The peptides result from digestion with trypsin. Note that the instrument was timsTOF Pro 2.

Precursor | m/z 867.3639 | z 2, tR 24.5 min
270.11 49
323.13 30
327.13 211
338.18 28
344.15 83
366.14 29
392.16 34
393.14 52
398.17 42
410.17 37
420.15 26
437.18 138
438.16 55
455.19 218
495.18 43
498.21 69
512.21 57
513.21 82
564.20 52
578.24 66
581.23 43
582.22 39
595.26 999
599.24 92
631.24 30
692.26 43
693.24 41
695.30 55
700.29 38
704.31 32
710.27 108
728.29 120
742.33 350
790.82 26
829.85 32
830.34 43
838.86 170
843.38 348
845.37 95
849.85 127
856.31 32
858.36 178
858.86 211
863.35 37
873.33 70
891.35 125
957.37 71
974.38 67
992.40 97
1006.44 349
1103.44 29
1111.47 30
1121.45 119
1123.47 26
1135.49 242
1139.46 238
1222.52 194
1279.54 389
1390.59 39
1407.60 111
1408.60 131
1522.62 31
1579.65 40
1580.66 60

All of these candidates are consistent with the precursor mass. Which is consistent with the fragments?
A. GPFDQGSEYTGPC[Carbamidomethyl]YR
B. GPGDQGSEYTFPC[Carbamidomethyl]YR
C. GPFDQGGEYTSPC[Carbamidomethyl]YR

B.

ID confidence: near certain
Matched peaks: [(595.26, "y4"), (1279.54, "y10"), (742.33, "y5"), (1006.44, "y7"), (843.38, "y6"), (1135.49, "y8"), (1139.46, "b11"), (455.19, "b5"), (858.86, "p-NH3^2+"), (327.13, "b4"), (1222.52, "y9"), (858.36, "p-H2O^2+"), (838.86, "y14^2+"), (437.18, "b5-H2O"), (1408.60, "y11 M+1"), (891.35, "b9"), (728.29, "b8"), (1121.45, "b11-H2O"), (1407.60, "y11"), (710.27, "b8-H2O"), (992.40, "b10"), (599.24, "b7"), (873.33, "b9-H2O"), (498.21, "y3"), (974.38, "b10-H2O"), (578.24, "y4-NH3"), (1580.66, "y13 M+1"), (512.21, "b6"), (695.30, "y11-H2O^2+"), (438.16, "b5-NH3"), (270.11, "internal-PGD"), (495.18, "b6-NH3"), (830.34, "y14-NH3^2+"), (581.23, "b7-H2O"), (398.17, "internal-PGDQ"), (1579.65, "y13"), (582.22, "b7-NH3"), (1390.59, "y11-NH3"), (700.29, "a8"), (863.35, "a9"), (704.31, "y11^2+"), (829.85, "y14-H2O^2+"), (1522.62, "y12"), (1111.47, "a11"), (338.18, "y2")]